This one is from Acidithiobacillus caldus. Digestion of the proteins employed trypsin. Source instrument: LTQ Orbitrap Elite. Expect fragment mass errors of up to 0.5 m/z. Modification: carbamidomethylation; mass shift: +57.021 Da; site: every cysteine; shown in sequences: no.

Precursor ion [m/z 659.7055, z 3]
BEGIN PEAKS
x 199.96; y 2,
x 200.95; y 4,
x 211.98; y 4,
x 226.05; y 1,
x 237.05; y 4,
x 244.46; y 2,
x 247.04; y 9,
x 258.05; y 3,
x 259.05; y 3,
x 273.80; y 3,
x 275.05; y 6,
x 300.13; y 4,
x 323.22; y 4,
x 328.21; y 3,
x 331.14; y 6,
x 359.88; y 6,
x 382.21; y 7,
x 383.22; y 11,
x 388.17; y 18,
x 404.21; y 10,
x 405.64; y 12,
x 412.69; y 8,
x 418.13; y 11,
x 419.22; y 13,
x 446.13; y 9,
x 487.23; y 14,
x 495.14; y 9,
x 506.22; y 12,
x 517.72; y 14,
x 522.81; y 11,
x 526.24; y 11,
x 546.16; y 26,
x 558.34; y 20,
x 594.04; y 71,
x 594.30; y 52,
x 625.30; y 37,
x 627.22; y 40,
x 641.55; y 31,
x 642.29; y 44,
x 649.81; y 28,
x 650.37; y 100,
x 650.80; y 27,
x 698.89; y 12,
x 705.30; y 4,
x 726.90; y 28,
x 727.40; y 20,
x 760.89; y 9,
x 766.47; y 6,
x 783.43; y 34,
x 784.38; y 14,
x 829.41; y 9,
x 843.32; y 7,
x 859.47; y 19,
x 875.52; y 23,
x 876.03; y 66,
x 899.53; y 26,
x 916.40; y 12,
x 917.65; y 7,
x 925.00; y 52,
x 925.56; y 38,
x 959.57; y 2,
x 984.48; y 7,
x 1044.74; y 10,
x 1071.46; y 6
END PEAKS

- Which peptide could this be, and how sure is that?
  KVAILGYGSQGHAHALNLK
Match probability: 85%
Also possible: KVAIIGYGSQGHAHALNLK (confidence 15%)
The sequence fits with Ile and with Leu.

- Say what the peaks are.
  487.23 y(4)
244.46 y(4)++
558.34 y(5)
766.47 y(7)
726.90 y(14)++
783.43 y(15)++
522.81 y(15)+++
875.52 y(17)++
925.00 y(18)++
642.29 b(13)++
859.47 b(17)++

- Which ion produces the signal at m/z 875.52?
  The ion y(17)++ accounts for m/z 875.52: the last 17 residues (AILGYGSQGHAHALNLK), charge 2+.

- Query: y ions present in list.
  y4, y5, y7, y14, y15, y17 and y18.

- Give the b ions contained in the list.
  b13 and b17.